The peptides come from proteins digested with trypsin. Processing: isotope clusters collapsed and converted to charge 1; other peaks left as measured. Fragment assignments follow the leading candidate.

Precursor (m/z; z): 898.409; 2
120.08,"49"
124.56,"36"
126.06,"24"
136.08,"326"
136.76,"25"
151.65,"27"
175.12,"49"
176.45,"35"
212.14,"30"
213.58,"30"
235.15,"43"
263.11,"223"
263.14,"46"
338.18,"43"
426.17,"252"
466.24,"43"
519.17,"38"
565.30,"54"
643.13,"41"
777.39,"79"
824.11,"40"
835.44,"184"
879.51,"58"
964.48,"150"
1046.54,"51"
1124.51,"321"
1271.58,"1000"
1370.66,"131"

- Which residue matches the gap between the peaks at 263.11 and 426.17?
  Difference 163.06, in line with tyrosine (Y) (residue mass 163.06).

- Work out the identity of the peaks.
  175.12 y1, 338.18 y2, 466.24 y3, 565.30 y4, 835.44 y7, 964.48 y8, 1124.51 y9, 1271.58 y10, 1370.66 y11, 263.11 b2, 426.17 b3, 120.08 imm(F), 136.08 imm(Y)

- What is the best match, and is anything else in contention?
  #1 FDYVFC[+57.0215]ENGVVQYR - confident, 99%

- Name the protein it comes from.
  Phosphomannomutase (LOC113508098, A0A7E5X131, Trichoplusia ni), residues 66 to 79.